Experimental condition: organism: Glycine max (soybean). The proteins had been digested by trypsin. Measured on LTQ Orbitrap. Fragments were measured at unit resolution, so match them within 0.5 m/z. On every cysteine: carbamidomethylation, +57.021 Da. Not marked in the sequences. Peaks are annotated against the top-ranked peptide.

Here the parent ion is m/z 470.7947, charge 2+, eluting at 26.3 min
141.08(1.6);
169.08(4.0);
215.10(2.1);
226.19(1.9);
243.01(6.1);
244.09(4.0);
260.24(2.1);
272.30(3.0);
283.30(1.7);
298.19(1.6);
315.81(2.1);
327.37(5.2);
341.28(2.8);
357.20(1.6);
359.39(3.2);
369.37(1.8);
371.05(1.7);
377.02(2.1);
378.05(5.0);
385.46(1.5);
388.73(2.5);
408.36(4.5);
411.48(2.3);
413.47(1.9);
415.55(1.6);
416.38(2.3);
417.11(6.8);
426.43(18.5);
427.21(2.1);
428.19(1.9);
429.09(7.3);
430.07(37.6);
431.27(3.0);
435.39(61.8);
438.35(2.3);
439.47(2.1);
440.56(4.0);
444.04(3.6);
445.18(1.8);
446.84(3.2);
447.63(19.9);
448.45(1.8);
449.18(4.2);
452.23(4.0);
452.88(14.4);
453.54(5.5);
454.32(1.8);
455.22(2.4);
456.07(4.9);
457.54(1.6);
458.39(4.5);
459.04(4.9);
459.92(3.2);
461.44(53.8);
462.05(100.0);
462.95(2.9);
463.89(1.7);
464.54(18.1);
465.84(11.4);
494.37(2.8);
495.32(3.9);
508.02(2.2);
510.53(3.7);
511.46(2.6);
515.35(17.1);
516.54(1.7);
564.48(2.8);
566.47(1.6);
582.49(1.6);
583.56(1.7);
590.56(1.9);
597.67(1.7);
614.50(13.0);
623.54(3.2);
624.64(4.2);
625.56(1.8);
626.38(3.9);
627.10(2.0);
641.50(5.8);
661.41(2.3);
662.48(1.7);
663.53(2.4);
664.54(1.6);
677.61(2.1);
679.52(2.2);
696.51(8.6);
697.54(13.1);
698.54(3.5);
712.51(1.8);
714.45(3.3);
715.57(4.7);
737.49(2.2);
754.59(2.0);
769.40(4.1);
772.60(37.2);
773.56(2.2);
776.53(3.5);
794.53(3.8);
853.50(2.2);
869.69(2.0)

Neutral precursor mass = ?
939.575 Da, i.e. (m/z − 1.00728) × 2.

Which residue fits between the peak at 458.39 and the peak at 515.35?
The match is glycine (G): gap 56.96, residue mass 57.02.

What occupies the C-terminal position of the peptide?
Lysine (K)

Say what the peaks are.
b2+ at 169.08; y2+ at 260.24; b4+ at 327.37; y3+ at 359.39; b5-H2O+ at 408.36; b5+ at 426.43; y9++ at 435.39; y4+ at 458.39; prec-H2O++ at 462.05; y5+ at 515.35; y5+ M+1 at 516.54; b7-H2O+ at 564.48; y6+ at 614.50; b8-H2O+ at 663.53; y7-H2O+ at 697.54; y7+ at 715.57; y8-H2O+ at 754.59; y8+ at 772.60; y8+ M+1 at 773.56; b9-H2O+ at 776.53; b9+ at 794.53; y9+ at 869.69

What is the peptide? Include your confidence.
1) APGTVGVVLK [0.99]

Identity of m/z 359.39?
The peak at m/z 359.39 is y3+: the last 3 residues (VLK), charge 1+.

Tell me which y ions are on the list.
y2, y3, y4, y5, y6, y7, y8 and y9.